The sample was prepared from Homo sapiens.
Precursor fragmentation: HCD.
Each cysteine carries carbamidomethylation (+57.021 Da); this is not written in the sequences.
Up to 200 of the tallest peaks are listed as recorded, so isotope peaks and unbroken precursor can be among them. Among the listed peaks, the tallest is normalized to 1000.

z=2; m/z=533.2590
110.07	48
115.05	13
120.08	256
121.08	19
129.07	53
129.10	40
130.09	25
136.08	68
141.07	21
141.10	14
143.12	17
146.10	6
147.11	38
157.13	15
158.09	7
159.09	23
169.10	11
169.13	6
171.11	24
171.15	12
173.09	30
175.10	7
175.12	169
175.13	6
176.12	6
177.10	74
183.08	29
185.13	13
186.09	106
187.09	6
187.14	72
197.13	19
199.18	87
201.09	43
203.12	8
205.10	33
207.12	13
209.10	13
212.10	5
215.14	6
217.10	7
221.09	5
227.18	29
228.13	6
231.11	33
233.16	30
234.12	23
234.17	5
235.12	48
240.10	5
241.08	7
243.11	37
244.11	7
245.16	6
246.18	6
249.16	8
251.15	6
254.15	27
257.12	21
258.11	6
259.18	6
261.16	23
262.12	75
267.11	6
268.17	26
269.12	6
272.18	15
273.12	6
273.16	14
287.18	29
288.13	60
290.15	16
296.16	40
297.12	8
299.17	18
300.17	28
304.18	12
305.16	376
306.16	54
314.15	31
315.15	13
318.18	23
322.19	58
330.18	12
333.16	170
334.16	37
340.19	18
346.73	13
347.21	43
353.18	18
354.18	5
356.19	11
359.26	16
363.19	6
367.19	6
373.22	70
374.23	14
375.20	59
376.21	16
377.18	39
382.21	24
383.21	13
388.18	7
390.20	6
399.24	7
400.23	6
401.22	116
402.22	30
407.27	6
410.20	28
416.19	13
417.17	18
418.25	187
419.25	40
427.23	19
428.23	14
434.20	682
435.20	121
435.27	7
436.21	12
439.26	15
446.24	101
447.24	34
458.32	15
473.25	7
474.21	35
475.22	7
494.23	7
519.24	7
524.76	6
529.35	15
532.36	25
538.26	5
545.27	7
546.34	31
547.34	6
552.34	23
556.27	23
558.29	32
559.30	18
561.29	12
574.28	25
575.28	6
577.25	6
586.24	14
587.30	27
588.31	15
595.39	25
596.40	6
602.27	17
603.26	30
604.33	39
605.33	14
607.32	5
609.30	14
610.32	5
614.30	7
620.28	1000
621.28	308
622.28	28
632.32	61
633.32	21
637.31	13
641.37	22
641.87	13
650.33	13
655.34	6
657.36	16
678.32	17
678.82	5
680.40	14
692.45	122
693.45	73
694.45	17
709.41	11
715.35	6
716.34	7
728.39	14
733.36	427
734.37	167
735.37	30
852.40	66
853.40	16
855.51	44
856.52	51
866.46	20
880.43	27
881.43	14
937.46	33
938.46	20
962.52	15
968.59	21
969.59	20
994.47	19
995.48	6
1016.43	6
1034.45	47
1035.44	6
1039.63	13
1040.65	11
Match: AGGFLWGSDR - almost certain
Elemental formula: C48H68N14O14
Calculated mass: 1064.5039 Da
Precursor mass error: -0.5 ppm
Bond coverage: 9 of 9
Source protein: KN motif and ankyrin repeat domain-containing protein 4 (KANK4, Q5T7N3)
Residues: 519-528
Assignments:
- 115.05: int GG
- 120.08: imm. F
- 121.08: imm. F 13C
- 129.07: b2
- 158.09: a3
- 159.09: imm. W
- 175.12: y1
- 176.12: y1 13C
- 177.10: int GF-CO
- 186.09: b3
- 187.09: b3 13C
- 205.10: int GF
- 233.16: int FL-CO
- 234.17: int FL-CO 13C
- 244.11: int WG
- 261.16: int FL
- 262.12: int GGF
- 272.18: int LW-CO
- 273.12: y2-NH3
- 290.15: y2
- 300.17: int LW
- 305.16: a4
- 306.16: a4 13C
- 318.18: int GFL
- 333.16: b4
- 334.16: b4 13C
- 367.19: y6++
- 375.20: int GGFL
- 376.21: int GGFL 13C
- 377.18: y3
- 416.19: y4-H2O
- 417.17: y4-NH3
- 418.25: a5
- 419.25: a5 13C
- 434.20: y4
- 435.20: y4 13C
- 436.21: y4 13C2
- 446.24: b5
- 447.24: int FLW
- 602.27: y5-H2O
- 603.26: y5-NH3
- 604.33: a6
- 605.33: a6 13C
- 614.30: b6-H2O
- 620.28: y5
- 621.28: y5 13C
- 622.28: y5 13C2
- 632.32: b6
- 633.32: b6 13C
- 715.35: y6-H2O
- 716.34: y6-NH3
- 733.36: y6
- 734.37: y6 13C
- 735.37: y6 13C2
- 880.43: y7
- 881.43: y7 13C
- 937.46: y8
- 938.46: y8 13C
- 994.47: y9
- 995.48: y9 13C